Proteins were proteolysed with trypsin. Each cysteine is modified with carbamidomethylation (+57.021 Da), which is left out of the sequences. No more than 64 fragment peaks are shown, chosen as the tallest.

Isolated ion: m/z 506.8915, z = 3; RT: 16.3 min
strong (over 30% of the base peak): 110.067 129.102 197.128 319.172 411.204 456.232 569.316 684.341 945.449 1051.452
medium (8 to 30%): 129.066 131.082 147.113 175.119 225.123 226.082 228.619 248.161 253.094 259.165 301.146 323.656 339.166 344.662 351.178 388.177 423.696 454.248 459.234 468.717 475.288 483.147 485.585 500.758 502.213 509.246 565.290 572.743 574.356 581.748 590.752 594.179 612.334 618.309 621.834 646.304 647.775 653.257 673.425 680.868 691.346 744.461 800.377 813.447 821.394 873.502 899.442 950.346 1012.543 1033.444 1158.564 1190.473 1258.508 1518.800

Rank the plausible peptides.
(-17.03)-QINEDDHDLHSGR (very high)

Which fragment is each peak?
y1 = 175.119; a2 = 197.128; b2 = 225.123; y4++ = 228.619; internal-DH = 253.094; y3 = 319.172; b3 = 339.166; y7++ = 411.204; y4 = 456.232; y8++ = 468.717; internal-DDHD = 483.147; y5 = 569.316; y10-H2O++ = 581.748; y10++ = 590.752; y11++ = 647.775; y6 = 684.341; y7 = 821.394; b8 = 950.346; y9-H2O = 1033.444; y9 = 1051.452
Probably mixed in: GTHNVHEAVVNLTK/3 at m/z 506.94, with y1 = 147.113; y2 = 248.161; y4 = 475.288; b5 = 509.246; y5 = 574.356; b6 = 646.304; y6 = 673.425; y7 = 744.461; y8 = 873.502; b9 = 945.449; b11 = 1158.564